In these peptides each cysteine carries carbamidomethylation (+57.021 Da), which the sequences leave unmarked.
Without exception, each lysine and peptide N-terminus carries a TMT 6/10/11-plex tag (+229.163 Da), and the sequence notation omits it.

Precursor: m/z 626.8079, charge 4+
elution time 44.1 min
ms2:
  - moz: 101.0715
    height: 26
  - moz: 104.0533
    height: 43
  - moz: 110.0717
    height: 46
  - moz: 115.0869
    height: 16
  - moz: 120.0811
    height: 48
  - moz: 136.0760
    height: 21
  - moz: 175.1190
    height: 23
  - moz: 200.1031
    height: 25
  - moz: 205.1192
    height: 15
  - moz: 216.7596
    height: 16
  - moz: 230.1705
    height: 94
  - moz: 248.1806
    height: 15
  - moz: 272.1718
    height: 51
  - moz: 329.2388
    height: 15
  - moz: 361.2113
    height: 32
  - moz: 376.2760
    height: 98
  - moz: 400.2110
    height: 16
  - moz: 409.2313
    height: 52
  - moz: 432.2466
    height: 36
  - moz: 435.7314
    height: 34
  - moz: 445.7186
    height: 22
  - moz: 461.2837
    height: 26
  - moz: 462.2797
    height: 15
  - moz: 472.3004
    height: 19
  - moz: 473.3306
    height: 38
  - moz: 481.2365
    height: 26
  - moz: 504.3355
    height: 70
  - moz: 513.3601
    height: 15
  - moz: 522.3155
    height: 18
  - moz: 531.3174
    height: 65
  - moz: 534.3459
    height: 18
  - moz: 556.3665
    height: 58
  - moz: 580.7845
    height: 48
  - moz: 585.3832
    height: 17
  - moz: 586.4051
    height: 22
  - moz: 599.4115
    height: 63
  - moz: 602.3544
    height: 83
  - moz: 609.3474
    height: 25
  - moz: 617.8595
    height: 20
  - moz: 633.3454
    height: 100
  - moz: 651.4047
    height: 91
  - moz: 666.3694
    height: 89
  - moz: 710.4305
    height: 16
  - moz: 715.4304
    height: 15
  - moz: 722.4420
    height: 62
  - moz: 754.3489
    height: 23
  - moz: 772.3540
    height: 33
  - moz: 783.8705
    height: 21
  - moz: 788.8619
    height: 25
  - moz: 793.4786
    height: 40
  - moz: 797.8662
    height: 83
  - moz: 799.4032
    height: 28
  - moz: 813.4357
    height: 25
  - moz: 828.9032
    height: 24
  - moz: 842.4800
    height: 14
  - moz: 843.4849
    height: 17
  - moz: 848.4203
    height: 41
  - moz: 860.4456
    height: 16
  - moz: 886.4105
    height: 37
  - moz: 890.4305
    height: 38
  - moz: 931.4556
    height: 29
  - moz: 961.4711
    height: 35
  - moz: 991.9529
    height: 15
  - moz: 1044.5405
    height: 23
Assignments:
175.12: y1
272.17: y2
409.23: y3
205.12: y3^2
522.32: y4
609.35: y5
666.37: y6
813.44: y7
772.35: y13^2
828.90: y14^2
886.41: y15^2
361.21: b1
432.25: b2
531.32: b3
602.35: b4
848.42: b6
754.35: b11^2
797.87: b12^2
991.95: b16^2
788.86: b12-H2O^2
104.05: M immonium
110.07: H immonium
120.08: F immonium
230.17: intact tag
First choice: MAVAMDLCDRDSPFGSIHPR - high
Mods: only the fixed ones
Formula: C103[13C]4H171N30[15N]O32S3
Share of listed intensity explained: 44%
Measured neutral mass: 2503.202 Da
Residues the ladder does not order: C8-D11

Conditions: The sample comes from Rattus norvegicus. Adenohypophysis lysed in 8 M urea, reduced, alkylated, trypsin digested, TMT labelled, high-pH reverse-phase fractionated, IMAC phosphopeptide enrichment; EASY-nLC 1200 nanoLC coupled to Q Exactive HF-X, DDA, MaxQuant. Recorded for this sample: material: adenohypophysis; multiplexed conditions: negative control and GnRH (gonadorelin) treated. The protease here was trypsin. Fragment ions were generated by HCD.